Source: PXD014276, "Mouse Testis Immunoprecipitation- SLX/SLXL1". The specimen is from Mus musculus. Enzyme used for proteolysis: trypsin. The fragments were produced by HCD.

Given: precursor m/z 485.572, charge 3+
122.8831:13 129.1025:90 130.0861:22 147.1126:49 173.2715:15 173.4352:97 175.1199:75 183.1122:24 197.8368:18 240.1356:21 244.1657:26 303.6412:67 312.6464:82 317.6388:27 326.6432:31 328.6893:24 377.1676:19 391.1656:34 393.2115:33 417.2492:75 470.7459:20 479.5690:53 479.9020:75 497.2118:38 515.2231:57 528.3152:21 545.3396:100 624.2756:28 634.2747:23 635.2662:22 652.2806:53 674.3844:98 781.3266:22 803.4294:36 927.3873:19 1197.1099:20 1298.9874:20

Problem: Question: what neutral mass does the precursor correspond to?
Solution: Evaluating 3 × (m/z − 1.00728) gives 1453.694 Da.

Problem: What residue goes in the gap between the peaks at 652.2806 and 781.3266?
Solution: Here the gap is 129.0460, a match for glutamate (E) with its residue mass of 129.0426.

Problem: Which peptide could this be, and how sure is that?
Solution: ENRDHEEKLER (confidence 0.99)

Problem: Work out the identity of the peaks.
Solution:
mz,ion
175.1199,y1+
317.6388,b5-H2O++
326.6432,b5++
328.6893,y5-H2O++
391.1656,b6++
393.2115,y6-H2O++
417.2492,y3+
470.7459,y7++
479.5690,p-H2O+++
479.9020,p-NH3+++
497.2118,b4-H2O+
515.2231,b4+
528.3152,y4-NH3+
545.3396,y4+
634.2747,b5-H2O+
652.2806,b5+
674.3844,y5+
781.3266,b6+
803.4294,y6+

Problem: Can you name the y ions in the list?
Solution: y1, y3, y4, y5, y6 and y7.